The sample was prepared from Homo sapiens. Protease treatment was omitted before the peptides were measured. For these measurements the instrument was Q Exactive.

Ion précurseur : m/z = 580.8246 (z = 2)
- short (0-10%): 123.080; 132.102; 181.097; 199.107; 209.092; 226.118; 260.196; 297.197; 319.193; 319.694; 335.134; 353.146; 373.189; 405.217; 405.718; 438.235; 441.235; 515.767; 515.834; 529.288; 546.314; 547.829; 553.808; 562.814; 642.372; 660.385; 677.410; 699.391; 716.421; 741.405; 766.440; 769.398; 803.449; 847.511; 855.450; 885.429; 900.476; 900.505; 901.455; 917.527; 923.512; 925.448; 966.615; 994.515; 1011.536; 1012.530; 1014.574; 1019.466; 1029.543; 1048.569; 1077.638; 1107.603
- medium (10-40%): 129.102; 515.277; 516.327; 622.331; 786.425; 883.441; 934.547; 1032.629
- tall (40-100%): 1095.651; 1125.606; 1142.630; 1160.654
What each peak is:
- y1 +L, 132.102
- y2 +K, 260.196
- y5 +RFN, 677.410
- y7 +GL, 847.511
- y8 +S, 934.547
- b8, 901.455
- b9 +K, 1029.543
- b9++, 515.277
- y5-NH3, 660.385
- y8-NH3, 917.527
- y9-NH3, 1014.574
- b2-H2O, 209.092
- b4-H2O, 353.146
- b6-H2O, 622.331
- b7-H2O, 769.398
- b8-H2O, 883.441
- b9-H2O, 1011.536
- a2, 199.107
- internal RFNK, 546.314
Peptide matches:
* EPSGLRFNKL (almost certain, 99%)
Modified residues: none
Elemental formula: C52H85N15O15
Monoisotopic mass: 1159.6350 Da
Precursor mass error: -0.3 ppm
Source protein: Glutaminase kidney isoform, mitochondrial (GLS, O94925)
Residues: 312-321
Taxon: Homo sapiens
Residues whose order the peaks leave open: E1-P2, G4-L5, R6-N8